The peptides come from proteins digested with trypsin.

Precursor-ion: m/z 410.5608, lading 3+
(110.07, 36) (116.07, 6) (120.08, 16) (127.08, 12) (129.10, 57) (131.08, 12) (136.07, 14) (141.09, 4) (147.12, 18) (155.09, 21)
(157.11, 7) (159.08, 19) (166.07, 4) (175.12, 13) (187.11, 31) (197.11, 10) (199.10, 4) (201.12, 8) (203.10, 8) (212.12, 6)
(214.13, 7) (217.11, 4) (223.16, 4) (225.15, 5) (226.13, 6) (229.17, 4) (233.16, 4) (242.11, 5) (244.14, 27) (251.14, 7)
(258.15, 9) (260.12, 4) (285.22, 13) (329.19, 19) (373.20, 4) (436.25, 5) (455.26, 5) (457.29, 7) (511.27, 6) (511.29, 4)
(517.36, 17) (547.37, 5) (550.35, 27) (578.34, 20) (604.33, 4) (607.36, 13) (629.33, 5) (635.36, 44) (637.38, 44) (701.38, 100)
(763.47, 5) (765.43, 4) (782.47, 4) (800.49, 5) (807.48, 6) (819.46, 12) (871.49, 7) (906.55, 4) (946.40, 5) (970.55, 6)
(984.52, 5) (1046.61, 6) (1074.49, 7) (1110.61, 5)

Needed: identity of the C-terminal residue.
That is arginine (R).

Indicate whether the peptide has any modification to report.
Yes. Modification(s): oxidation on M8.

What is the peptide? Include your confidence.
* TGTVGIPM(ox)KPGR	0.99

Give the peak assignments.
701.38: y6 | 637.38: y6-CH4SO | 329.19: y3 | 175.12: y1 | 131.08: a2 | 258.15: int GTV | 871.49: y8 | 214.13: y2-H2O | 157.11: y1-H2O | 457.29: y4 | 970.55: y9 | 436.25: y8²⁺ | 1110.61: y11-H2O | 242.11: b3-H2O | 604.33: y5 | 906.55: y9-CH4SO | 511.29: b6-H2O | 260.12: b3

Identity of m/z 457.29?
Assignment for m/z 457.29: y4, i.e. the last 4 residues (KPGR), charge 1+.

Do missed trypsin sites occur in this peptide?
Missed cleavages: none.

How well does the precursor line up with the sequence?
Error in ppm: +0.6 (calculated m/z 410.5605).